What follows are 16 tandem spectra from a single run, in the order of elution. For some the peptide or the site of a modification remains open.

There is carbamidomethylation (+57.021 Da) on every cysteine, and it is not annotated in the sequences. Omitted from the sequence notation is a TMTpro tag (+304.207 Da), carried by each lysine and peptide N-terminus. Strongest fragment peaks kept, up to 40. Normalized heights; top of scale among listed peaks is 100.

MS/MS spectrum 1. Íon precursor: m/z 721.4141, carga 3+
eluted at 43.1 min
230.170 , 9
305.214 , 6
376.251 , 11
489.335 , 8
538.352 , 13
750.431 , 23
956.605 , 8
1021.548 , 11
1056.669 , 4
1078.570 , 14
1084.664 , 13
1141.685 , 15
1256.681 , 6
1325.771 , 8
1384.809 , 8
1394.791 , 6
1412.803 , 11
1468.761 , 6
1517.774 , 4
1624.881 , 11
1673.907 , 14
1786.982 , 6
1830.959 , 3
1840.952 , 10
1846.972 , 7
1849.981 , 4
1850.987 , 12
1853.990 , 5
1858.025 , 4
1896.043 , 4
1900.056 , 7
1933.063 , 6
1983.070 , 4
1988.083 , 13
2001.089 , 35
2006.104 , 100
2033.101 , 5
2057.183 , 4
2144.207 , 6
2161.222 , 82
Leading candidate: no confident match

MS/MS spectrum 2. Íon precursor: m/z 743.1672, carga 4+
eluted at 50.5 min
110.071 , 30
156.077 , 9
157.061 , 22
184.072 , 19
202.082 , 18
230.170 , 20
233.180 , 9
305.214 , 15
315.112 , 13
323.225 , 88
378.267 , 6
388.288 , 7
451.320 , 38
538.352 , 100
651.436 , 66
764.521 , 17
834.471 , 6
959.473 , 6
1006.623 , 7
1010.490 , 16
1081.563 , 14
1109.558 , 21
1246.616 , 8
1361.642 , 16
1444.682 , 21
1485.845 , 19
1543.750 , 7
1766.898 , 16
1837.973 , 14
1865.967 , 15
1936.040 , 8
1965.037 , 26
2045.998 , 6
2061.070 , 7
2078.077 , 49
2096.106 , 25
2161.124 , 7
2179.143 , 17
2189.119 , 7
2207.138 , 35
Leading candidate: unassigned

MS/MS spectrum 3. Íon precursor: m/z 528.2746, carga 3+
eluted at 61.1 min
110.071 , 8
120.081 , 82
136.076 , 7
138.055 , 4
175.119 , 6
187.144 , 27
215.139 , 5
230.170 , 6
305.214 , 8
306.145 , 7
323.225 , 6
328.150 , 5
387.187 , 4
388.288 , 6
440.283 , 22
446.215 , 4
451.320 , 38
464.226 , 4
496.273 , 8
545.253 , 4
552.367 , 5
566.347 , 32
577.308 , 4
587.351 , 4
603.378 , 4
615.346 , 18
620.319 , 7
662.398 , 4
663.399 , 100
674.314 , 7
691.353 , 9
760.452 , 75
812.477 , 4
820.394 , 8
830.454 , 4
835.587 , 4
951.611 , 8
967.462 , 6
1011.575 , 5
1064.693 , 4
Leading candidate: unknown

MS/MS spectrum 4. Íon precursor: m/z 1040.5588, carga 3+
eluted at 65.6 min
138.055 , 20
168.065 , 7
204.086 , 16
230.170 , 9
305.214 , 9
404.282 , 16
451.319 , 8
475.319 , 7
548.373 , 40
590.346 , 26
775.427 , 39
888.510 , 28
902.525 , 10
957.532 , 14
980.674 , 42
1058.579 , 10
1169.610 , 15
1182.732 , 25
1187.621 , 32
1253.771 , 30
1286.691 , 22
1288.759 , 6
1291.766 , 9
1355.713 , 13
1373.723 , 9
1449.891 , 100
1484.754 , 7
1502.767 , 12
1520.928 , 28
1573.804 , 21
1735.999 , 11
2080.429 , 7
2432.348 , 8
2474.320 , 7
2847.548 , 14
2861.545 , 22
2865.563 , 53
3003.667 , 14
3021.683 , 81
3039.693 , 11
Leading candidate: unidentified

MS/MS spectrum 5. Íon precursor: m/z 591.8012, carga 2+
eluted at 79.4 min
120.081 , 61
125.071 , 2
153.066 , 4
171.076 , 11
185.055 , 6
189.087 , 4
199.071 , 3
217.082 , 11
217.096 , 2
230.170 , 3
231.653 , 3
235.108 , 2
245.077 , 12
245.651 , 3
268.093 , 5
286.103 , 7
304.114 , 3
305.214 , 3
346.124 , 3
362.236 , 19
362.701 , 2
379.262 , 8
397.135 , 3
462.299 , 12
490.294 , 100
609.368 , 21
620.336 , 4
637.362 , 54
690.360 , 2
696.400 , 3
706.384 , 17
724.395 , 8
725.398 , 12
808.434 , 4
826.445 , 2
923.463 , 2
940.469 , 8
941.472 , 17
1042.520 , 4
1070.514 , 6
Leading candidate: no confident match

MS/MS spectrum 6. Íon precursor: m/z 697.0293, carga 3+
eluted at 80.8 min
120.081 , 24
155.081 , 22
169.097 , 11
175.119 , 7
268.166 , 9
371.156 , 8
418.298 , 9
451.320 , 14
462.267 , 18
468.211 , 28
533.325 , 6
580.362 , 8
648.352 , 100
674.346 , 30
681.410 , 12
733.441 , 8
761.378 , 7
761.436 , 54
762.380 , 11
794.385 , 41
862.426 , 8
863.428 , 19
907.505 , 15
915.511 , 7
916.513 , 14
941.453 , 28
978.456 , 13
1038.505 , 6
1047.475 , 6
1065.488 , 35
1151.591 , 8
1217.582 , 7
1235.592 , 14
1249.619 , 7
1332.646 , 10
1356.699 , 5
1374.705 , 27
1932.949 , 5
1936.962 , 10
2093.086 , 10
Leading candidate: not identified

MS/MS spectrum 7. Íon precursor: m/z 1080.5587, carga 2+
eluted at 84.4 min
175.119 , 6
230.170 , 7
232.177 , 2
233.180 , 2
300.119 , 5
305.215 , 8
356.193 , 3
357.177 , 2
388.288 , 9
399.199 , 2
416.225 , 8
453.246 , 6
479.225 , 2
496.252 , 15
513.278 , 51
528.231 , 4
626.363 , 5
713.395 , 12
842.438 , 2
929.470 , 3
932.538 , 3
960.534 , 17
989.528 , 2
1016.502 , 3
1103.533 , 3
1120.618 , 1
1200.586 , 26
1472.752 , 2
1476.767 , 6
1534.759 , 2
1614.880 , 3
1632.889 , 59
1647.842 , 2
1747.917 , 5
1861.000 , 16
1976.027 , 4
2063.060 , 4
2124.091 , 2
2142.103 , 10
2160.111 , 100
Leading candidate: not identified

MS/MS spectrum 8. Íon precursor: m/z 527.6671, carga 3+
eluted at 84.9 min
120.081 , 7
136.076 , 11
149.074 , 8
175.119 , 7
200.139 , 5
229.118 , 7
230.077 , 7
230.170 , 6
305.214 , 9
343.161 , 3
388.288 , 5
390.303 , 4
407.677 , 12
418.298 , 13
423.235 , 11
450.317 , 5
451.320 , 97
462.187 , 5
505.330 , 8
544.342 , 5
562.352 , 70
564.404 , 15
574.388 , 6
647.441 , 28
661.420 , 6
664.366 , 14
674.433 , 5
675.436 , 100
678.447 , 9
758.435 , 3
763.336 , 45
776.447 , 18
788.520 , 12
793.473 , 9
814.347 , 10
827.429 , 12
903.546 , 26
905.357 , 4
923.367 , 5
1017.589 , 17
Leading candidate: VTGLLDVQK 0.45; or VTGLLVDQK 0.30
The order of two neighbouring residues is in doubt.
Peak annotations for the leading candidate:
120.081 , 7 [?]
136.076 , 11 [?]
149.074 , 8 [?]
175.119 , 7 [?]
200.139 , 5 [?]
229.118 , 7 [internal-LD]
230.077 , 7 [?]
230.170 , 6 [?]
305.214 , 9 [cleaved tag]
343.161 , 3 [internal-DVQ]
388.288 , 5 [?]
390.303 , 4 [?]
407.677 , 12 [?]
418.298 , 13 [?]
423.235 , 11 [?]
450.317 , 5 [?]
451.320 , 97 [y1]
462.187 , 5 [?]
505.330 , 8 [b2]
544.342 , 5 [b3-H2O]
562.352 , 70 [b3]
564.404 , 15 [?]
574.388 , 6 [?]
647.441 , 28 [a4]
661.420 , 6 [y3-NH3]
664.366 , 14 [?]
674.433 , 5 [?]
675.436 , 100 [b4]
678.447 , 9 [y3]
758.435 , 3 [?]
763.336 , 45 [?]
776.447 , 18 [y4-NH3]
788.520 , 12 [b5]
793.473 , 9 [y4]
814.347 , 10 [?]
827.429 , 12 [?]
903.546 , 26 [b6]
905.357 , 4 [?]
923.367 , 5 [?]
1017.589 , 17 [?]

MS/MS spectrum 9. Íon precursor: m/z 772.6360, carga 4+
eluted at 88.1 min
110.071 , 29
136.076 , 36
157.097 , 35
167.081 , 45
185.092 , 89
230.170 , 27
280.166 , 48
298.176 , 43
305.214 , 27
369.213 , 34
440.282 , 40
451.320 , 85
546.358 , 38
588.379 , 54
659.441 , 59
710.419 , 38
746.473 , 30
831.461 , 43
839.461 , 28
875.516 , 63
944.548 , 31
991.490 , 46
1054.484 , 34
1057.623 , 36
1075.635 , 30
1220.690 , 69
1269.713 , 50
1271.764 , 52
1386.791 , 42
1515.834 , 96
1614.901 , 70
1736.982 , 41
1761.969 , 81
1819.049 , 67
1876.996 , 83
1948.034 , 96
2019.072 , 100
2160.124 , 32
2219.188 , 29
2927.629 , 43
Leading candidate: GIEEEEILPGFILCEPNNLCHSGR 0.60
Peak annotations:
110.071 , 29 [immonium H]
136.076 , 36 [?]
157.097 , 35 [?]
167.081 , 45 [?]
185.092 , 89 [?]
230.170 , 27 [?]
280.166 , 48 [?]
298.176 , 43 [?]
305.214 , 27 [cleaved tag]
369.213 , 34 [?]
440.282 , 40 [?]
451.320 , 85 [?]
546.358 , 38 [?]
588.379 , 54 [?]
659.441 , 59 [?]
710.419 , 38 [?]
746.473 , 30 [?]
831.461 , 43 [?]
839.461 , 28 [?]
875.516 , 63 [?]
944.548 , 31 [?]
991.490 , 46 [b6]
1054.484 , 34 [y9]
1057.623 , 36 [?]
1075.635 , 30 [?]
1220.690 , 69 [?]
1269.713 , 50 [?]
1271.764 , 52 [?]
1386.791 , 42 [?]
1515.834 , 96 [?]
1614.901 , 70 [?]
1736.982 , 41 [?]
1761.969 , 81 [?]
1819.049 , 67 [?]
1876.996 , 83 [?]
1948.034 , 96 [?]
2019.072 , 100 [?]
2160.124 , 32 [?]
2219.188 , 29 [?]
2927.629 , 43 [?]

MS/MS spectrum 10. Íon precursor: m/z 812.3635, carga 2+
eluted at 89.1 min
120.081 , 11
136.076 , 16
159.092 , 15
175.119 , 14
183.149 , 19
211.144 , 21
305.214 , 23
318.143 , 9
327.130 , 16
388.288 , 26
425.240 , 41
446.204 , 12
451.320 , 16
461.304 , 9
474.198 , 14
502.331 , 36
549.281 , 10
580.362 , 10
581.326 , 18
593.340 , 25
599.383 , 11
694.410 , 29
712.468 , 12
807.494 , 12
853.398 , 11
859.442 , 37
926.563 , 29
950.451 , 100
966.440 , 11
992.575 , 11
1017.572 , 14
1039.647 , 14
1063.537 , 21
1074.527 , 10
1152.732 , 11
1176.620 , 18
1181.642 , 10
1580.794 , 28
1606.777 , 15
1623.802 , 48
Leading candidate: unassigned

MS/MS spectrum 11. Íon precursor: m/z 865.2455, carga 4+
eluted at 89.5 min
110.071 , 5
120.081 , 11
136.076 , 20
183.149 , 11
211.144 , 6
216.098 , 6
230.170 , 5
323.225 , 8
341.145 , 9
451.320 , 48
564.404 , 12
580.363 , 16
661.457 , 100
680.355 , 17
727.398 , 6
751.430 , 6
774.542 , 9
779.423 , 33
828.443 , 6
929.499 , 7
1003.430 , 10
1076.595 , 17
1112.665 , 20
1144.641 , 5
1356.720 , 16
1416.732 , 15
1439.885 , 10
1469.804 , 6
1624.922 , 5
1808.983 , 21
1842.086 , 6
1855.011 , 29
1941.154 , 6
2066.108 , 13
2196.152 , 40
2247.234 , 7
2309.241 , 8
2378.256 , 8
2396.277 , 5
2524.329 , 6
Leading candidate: no peptide assigned

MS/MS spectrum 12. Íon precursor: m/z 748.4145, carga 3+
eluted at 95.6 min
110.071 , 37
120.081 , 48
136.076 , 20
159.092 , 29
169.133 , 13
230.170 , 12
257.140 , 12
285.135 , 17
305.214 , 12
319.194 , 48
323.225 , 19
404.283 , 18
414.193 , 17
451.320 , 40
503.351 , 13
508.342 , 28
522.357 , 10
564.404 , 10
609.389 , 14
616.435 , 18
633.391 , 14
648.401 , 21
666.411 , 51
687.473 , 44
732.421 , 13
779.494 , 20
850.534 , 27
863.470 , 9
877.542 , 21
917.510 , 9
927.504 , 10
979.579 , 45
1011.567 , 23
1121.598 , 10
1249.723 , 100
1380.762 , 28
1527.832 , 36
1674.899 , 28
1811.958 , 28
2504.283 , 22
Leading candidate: no confident match

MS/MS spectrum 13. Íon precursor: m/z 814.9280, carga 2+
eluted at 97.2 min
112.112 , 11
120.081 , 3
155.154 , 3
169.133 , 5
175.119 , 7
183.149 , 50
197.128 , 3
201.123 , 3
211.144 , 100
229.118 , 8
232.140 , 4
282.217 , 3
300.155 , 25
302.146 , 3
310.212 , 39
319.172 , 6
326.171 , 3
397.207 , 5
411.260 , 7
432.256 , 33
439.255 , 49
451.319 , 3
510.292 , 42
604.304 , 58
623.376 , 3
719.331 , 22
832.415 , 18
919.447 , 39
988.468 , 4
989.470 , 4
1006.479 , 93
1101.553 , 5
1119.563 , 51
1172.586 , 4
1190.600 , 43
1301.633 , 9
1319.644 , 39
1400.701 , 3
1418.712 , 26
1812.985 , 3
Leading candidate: unidentified

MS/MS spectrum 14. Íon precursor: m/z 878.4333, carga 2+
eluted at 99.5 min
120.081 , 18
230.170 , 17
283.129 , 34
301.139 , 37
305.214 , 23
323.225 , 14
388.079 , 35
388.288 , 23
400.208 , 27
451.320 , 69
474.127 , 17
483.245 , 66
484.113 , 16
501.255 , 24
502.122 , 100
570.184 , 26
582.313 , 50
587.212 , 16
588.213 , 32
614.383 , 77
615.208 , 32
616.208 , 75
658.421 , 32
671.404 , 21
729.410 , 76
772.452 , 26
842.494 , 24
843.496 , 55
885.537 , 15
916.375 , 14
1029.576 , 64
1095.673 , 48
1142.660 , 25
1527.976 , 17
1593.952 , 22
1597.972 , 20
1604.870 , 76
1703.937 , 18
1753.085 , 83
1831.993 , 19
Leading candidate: not identified

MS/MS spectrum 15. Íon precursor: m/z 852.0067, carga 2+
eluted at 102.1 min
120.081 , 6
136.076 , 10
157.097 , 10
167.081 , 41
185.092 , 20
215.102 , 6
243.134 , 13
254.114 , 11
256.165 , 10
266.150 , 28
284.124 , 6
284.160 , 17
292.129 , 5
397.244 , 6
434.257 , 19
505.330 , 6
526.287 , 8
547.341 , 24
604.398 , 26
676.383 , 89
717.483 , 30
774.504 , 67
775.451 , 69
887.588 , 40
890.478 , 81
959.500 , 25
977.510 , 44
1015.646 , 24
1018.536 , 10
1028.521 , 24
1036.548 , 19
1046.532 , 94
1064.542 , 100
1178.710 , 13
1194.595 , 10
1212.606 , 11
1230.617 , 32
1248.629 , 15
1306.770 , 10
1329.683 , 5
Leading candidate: no confident match

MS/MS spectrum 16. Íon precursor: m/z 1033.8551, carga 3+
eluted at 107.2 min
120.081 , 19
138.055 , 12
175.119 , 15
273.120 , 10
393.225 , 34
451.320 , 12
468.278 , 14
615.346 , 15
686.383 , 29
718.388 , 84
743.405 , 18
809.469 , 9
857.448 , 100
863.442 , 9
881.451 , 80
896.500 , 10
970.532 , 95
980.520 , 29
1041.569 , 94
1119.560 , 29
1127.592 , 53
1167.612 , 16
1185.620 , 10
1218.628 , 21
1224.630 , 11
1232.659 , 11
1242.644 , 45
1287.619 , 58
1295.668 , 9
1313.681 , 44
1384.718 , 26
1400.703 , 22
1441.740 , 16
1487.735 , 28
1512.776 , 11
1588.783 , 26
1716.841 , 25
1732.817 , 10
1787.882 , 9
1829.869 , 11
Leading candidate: unidentified

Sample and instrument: organism=Rattus norvegicus. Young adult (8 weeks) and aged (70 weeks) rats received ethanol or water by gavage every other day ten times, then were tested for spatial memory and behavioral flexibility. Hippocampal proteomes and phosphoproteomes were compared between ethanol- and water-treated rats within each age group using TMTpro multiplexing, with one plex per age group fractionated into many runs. The sample: material: hippocampus; time: young adult (8 weeks old at start); tmt mix: ethanol gavage and water gavage rats; fraction: 17. The protease used was trypsin. Measurements were performed with Q Exactive HF as the instrument.